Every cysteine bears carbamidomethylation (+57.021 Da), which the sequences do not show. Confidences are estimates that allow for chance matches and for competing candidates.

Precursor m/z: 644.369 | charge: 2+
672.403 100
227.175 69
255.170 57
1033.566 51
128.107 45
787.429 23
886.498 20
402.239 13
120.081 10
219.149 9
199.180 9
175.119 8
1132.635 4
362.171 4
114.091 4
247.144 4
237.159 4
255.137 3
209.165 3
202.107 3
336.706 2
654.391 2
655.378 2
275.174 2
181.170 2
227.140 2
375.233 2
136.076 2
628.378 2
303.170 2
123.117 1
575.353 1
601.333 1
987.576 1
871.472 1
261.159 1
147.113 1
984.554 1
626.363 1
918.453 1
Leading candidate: [Acetyl]-IVFVDPSLTVR
How sure: good
Formula: C60H98N14O17
Theoretical neutral mass: 1286.7234 Da
Bonds covered: 8 of 10
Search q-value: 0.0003
Protein: Anterior gradient protein 2 homolog (Agr2, O88312)
Taxon: Mus musculus
Neutral mass: 1286.723 Da
Fragment matches: 120.081 = immonium F, 128.107 = a_1, 175.119 = y_1, 219.149 = int VF-CO, 227.175 = a_2, 237.159 = b_2-H2O, 247.144 = int VF, 255.170 = b_2, 336.706 = y_6++, 362.171 = int FVD, 375.233 = y_3, 402.239 = b_3, 575.353 = y_5, 654.391 = y_6-H2O, 655.378 = y_6-NH3, 672.403 = y_6, 787.429 = y_7, 886.498 = y_8, 1033.566 = y_9, 1132.635 = y_10

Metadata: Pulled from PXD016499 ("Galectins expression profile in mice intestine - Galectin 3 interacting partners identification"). The sample derives from Mus musculus. Protease for the digest: trypsin. Peptides were fragmented with HCD.